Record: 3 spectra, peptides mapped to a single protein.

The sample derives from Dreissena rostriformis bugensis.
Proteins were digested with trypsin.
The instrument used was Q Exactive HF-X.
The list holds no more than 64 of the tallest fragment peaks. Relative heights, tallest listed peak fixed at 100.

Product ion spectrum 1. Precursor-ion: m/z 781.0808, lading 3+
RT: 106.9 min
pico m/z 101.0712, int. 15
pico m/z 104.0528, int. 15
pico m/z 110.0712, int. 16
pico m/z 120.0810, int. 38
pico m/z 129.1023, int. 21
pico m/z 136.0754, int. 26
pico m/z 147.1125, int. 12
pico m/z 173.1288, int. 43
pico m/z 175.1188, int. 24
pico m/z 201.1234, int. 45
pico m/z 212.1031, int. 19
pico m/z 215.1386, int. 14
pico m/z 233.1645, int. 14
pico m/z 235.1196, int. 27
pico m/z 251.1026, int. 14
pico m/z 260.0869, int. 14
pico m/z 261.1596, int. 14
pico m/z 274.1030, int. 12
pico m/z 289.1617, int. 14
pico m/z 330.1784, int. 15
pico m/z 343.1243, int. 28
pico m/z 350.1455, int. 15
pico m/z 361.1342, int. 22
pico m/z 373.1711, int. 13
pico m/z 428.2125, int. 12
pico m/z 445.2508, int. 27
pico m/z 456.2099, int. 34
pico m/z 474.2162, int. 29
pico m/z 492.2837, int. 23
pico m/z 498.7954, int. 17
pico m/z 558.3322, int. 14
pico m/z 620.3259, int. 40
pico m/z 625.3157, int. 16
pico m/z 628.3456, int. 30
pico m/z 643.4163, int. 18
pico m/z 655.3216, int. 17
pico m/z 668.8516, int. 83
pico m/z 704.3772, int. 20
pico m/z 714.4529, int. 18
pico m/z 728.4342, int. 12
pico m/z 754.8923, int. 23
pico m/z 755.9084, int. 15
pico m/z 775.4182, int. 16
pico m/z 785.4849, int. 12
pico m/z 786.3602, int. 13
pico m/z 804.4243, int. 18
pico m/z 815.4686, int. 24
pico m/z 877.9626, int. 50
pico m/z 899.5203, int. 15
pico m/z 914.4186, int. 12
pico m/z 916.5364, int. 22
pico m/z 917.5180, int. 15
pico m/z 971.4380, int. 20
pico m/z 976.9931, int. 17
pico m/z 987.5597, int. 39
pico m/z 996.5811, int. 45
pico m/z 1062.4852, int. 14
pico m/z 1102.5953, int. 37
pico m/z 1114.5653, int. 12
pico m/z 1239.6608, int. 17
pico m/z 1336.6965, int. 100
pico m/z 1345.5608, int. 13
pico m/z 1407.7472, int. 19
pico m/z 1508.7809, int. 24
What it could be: {"ISGDTIFVTAPHDATSGIIGVNR": 0.90}
Peak annotations:
pico m/z 101.0712, int. 15 <none>
pico m/z 104.0528, int. 15 <none>
pico m/z 110.0712, int. 16 <Imm-H>
pico m/z 120.0810, int. 38 <Imm-F>
pico m/z 129.1023, int. 21 <none>
pico m/z 136.0754, int. 26 <none>
pico m/z 147.1125, int. 12 <none>
pico m/z 173.1288, int. 43 <a2>
pico m/z 175.1188, int. 24 <y1>
pico m/z 201.1234, int. 45 <b2>
pico m/z 212.1031, int. 19 <none>
pico m/z 215.1386, int. 14 <TI internal>
pico m/z 233.1645, int. 14 <IF-CO internal>
pico m/z 235.1196, int. 27 <PH internal>
pico m/z 251.1026, int. 14 <none>
pico m/z 260.0869, int. 14 <SGD internal>
pico m/z 261.1596, int. 14 <IF internal>
pico m/z 274.1030, int. 12 <GDT internal>
pico m/z 289.1617, int. 14 <y2>
pico m/z 330.1784, int. 15 <none>
pico m/z 343.1243, int. 28 <none>
pico m/z 350.1455, int. 15 <PHD internal>
pico m/z 361.1342, int. 22 <SGDT internal>
pico m/z 373.1711, int. 13 <b4>
pico m/z 428.2125, int. 12 <none>
pico m/z 445.2508, int. 27 <y4>
pico m/z 456.2099, int. 34 <b5-H2O>
pico m/z 474.2162, int. 29 <b5>
pico m/z 492.2837, int. 23 <none>
pico m/z 498.7954, int. 17 <none>
pico m/z 558.3322, int. 14 <y5>
pico m/z 620.3259, int. 40 <b12++>
pico m/z 625.3157, int. 16 <none>
pico m/z 628.3456, int. 30 <none>
pico m/z 643.4163, int. 18 <none>
pico m/z 655.3216, int. 17 <none>
pico m/z 668.8516, int. 83 <y13++>
pico m/z 704.3772, int. 20 <y14++>
pico m/z 714.4529, int. 18 <none>
pico m/z 728.4342, int. 12 <y7>
pico m/z 754.8923, int. 23 <y15++>
pico m/z 755.9084, int. 15 <none>
pico m/z 775.4182, int. 16 <none>
pico m/z 785.4849, int. 12 <none>
pico m/z 786.3602, int. 13 <none>
pico m/z 804.4243, int. 18 <y16++>
pico m/z 815.4686, int. 24 <y8>
pico m/z 877.9626, int. 50 <y17++>
pico m/z 899.5203, int. 15 <none>
pico m/z 914.4186, int. 12 <none>
pico m/z 916.5364, int. 22 <y9>
pico m/z 917.5180, int. 15 <none>
pico m/z 971.4380, int. 20 <none>
pico m/z 976.9931, int. 17 <none>
pico m/z 987.5597, int. 39 <y10>
pico m/z 996.5811, int. 45 <none>
pico m/z 1062.4852, int. 14 <none>
pico m/z 1102.5953, int. 37 <b11>
pico m/z 1114.5653, int. 12 <y22++>
pico m/z 1239.6608, int. 17 <none>
pico m/z 1336.6965, int. 100 <y13>
pico m/z 1345.5608, int. 13 <none>
pico m/z 1407.7472, int. 19 <y14>
pico m/z 1508.7809, int. 24 <y15>

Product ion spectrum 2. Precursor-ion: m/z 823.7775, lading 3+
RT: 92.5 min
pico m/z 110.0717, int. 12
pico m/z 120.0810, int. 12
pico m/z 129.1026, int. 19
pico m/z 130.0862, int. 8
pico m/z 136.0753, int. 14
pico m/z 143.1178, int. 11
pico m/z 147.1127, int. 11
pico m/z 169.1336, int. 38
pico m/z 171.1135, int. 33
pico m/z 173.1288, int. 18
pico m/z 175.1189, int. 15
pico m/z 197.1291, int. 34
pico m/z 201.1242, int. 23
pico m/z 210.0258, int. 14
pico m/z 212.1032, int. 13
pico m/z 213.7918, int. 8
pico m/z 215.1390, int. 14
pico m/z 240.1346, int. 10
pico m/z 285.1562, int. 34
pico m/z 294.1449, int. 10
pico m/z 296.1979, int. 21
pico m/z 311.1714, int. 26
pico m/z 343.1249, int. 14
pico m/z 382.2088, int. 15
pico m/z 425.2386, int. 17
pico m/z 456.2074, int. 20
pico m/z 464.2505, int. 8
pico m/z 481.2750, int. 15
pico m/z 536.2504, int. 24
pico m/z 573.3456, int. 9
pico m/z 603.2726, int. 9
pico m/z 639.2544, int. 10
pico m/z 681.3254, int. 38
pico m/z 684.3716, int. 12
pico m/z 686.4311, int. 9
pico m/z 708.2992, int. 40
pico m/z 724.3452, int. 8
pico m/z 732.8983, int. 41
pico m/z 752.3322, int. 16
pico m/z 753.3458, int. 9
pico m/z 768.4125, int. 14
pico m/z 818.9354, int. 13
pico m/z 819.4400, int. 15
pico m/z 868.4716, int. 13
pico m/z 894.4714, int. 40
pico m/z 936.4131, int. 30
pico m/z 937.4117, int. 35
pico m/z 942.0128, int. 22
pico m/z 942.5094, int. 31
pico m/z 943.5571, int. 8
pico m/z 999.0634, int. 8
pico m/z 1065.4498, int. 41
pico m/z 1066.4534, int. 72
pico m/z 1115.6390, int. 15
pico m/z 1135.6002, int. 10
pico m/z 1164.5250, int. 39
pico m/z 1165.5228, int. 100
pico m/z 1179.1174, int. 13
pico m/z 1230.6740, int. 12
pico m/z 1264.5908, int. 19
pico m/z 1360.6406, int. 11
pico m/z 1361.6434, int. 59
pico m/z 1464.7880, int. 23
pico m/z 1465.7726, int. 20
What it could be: {"ISGDTIFVTAPHDATSGIIGVNRK": 0.99}
Peak annotations:
pico m/z 110.0717, int. 12 <Imm-H>
pico m/z 120.0810, int. 12 <Imm-F>
pico m/z 129.1026, int. 19 <y1-H2O>
pico m/z 130.0862, int. 8 <y1-NH3>
pico m/z 136.0753, int. 14 <none>
pico m/z 143.1178, int. 11 <none>
pico m/z 147.1127, int. 11 <y1>
pico m/z 169.1336, int. 38 <none>
pico m/z 171.1135, int. 33 <none>
pico m/z 173.1288, int. 18 <a2>
pico m/z 175.1189, int. 15 <none>
pico m/z 197.1291, int. 34 <none>
pico m/z 201.1242, int. 23 <b2>
pico m/z 210.0258, int. 14 <none>
pico m/z 212.1032, int. 13 <none>
pico m/z 213.7918, int. 8 <none>
pico m/z 215.1390, int. 14 <none>
pico m/z 240.1346, int. 10 <b3-H2O>
pico m/z 285.1562, int. 34 <none>
pico m/z 294.1449, int. 10 <none>
pico m/z 296.1979, int. 21 <none>
pico m/z 311.1714, int. 26 <none>
pico m/z 343.1249, int. 14 <none>
pico m/z 382.2088, int. 15 <none>
pico m/z 425.2386, int. 17 <none>
pico m/z 456.2074, int. 20 <b5-H2O>
pico m/z 464.2505, int. 8 <none>
pico m/z 481.2750, int. 15 <none>
pico m/z 536.2504, int. 24 <none>
pico m/z 573.3456, int. 9 <y5>
pico m/z 603.2726, int. 9 <none>
pico m/z 639.2544, int. 10 <none>
pico m/z 681.3254, int. 38 <none>
pico m/z 684.3716, int. 12 <y13++>
pico m/z 686.4311, int. 9 <y6>
pico m/z 708.2992, int. 40 <none>
pico m/z 724.3452, int. 8 <none>
pico m/z 732.8983, int. 41 <y14++>
pico m/z 752.3322, int. 16 <none>
pico m/z 753.3458, int. 9 <none>
pico m/z 768.4125, int. 14 <y15++>
pico m/z 818.9354, int. 13 <y16++>
pico m/z 819.4400, int. 15 <y16++ iso1>
pico m/z 868.4716, int. 13 <y17++>
pico m/z 894.4714, int. 40 <none>
pico m/z 936.4131, int. 30 <none>
pico m/z 937.4117, int. 35 <none>
pico m/z 942.0128, int. 22 <y18++>
pico m/z 942.5094, int. 31 <y18++ iso1>
pico m/z 943.5571, int. 8 <y9>
pico m/z 999.0634, int. 8 <none>
pico m/z 1065.4498, int. 41 <none>
pico m/z 1066.4534, int. 72 <none>
pico m/z 1115.6390, int. 15 <y11>
pico m/z 1135.6002, int. 10 <none>
pico m/z 1164.5250, int. 39 <none>
pico m/z 1165.5228, int. 100 <none>
pico m/z 1179.1174, int. 13 <none>
pico m/z 1230.6740, int. 12 <y12>
pico m/z 1264.5908, int. 19 <none>
pico m/z 1360.6406, int. 11 <none>
pico m/z 1361.6434, int. 59 <none>
pico m/z 1464.7880, int. 23 <y14>
pico m/z 1465.7726, int. 20 <none>

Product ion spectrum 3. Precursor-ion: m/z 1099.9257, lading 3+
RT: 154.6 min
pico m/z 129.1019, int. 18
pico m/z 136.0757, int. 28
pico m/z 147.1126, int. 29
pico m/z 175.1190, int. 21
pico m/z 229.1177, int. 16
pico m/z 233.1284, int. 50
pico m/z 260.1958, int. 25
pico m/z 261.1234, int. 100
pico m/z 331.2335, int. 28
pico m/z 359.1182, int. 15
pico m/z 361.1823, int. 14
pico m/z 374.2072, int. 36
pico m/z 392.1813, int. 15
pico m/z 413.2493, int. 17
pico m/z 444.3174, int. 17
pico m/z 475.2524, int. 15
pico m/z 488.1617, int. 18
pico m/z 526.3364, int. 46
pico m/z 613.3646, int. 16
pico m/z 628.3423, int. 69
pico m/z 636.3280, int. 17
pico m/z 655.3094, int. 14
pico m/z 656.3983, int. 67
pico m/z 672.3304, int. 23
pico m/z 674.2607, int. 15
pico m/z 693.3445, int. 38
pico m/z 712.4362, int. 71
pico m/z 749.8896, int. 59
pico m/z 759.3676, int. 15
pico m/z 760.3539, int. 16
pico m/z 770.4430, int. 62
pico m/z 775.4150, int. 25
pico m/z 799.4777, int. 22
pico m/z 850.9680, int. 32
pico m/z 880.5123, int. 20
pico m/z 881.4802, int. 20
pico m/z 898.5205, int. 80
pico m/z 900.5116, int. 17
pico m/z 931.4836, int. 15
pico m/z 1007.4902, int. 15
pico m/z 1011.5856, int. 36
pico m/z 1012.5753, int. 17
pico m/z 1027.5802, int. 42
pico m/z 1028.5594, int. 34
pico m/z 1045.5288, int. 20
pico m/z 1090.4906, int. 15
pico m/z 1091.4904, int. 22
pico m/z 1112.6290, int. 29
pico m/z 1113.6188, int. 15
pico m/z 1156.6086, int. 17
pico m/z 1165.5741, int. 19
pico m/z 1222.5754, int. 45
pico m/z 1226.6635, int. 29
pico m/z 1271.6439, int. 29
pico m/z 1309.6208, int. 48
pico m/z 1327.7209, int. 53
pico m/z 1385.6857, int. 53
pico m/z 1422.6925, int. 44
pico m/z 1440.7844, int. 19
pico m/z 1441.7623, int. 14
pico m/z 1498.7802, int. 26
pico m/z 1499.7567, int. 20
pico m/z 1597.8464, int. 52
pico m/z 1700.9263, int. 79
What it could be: {"KGQVLSVSVEEDNIVPYITNTLQNPDLALK": 0.99}
Peak annotations:
pico m/z 129.1019, int. 18 <y1-H2O>
pico m/z 136.0757, int. 28 <Imm-Y>
pico m/z 147.1126, int. 29 <y1>
pico m/z 175.1190, int. 21 <none>
pico m/z 229.1177, int. 16 <VE internal>
pico m/z 233.1284, int. 50 <PY-CO internal>
pico m/z 260.1958, int. 25 <y2>
pico m/z 261.1234, int. 100 <PY internal>
pico m/z 331.2335, int. 28 <y3>
pico m/z 359.1182, int. 15 <EDN internal>
pico m/z 361.1823, int. 14 <none>
pico m/z 374.2072, int. 36 <PYI internal>
pico m/z 392.1813, int. 15 <none>
pico m/z 413.2493, int. 17 <b4>
pico m/z 444.3174, int. 17 <y4>
pico m/z 475.2524, int. 15 <PYIT internal>
pico m/z 488.1617, int. 18 <EEDN internal>
pico m/z 526.3364, int. 46 <b5>
pico m/z 613.3646, int. 16 <b6>
pico m/z 628.3423, int. 69 <none>
pico m/z 636.3280, int. 17 <b12++>
pico m/z 655.3094, int. 14 <none>
pico m/z 656.3983, int. 67 <y6>
pico m/z 672.3304, int. 23 <none>
pico m/z 674.2607, int. 15 <none>
pico m/z 693.3445, int. 38 <b13++>
pico m/z 712.4362, int. 71 <b7>
pico m/z 749.8896, int. 59 <b14++>
pico m/z 759.3676, int. 15 <none>
pico m/z 760.3539, int. 16 <none>
pico m/z 770.4430, int. 62 <y7>
pico m/z 775.4150, int. 25 <none>
pico m/z 799.4777, int. 22 <b8>
pico m/z 850.9680, int. 32 <y15++>
pico m/z 880.5123, int. 20 <b9-H2O>
pico m/z 881.4802, int. 20 <y8-NH3>
pico m/z 898.5205, int. 80 <b9>
pico m/z 900.5116, int. 17 <y16++>
pico m/z 931.4836, int. 15 <none>
pico m/z 1007.4902, int. 15 <none>
pico m/z 1011.5856, int. 36 <y9>
pico m/z 1012.5753, int. 17 <none>
pico m/z 1027.5802, int. 42 <b10>
pico m/z 1028.5594, int. 34 <none>
pico m/z 1045.5288, int. 20 <none>
pico m/z 1090.4906, int. 15 <none>
pico m/z 1091.4904, int. 22 <none>
pico m/z 1112.6290, int. 29 <y10>
pico m/z 1113.6188, int. 15 <none>
pico m/z 1156.6086, int. 17 <b11>
pico m/z 1165.5741, int. 19 <none>
pico m/z 1222.5754, int. 45 <none>
pico m/z 1226.6635, int. 29 <y11>
pico m/z 1271.6439, int. 29 <b12>
pico m/z 1309.6208, int. 48 <none>
pico m/z 1327.7209, int. 53 <y12>
pico m/z 1385.6857, int. 53 <b13>
pico m/z 1422.6925, int. 44 <none>
pico m/z 1440.7844, int. 19 <y13>
pico m/z 1441.7623, int. 14 <none>
pico m/z 1498.7802, int. 26 <b14>
pico m/z 1499.7567, int. 20 <none>
pico m/z 1597.8464, int. 52 <b15>
pico m/z 1700.9263, int. 79 <y15>

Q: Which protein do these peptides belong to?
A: Clathrin heavy chain linker core motif domain-containing protein (DPMN_010658, A0A9D4N2N6, Dreissena polymorpha).

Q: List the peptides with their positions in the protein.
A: ISGDTIFVTAPHDATSGIIGVNR (307-329), ISGDTIFVTAPHDATSGIIGVNRK (307-330), KGQVLSVSVEEDNIVPYITNTLQNPDLALK (330-359).

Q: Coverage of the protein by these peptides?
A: covered=53; length=727 residues; coverage=7%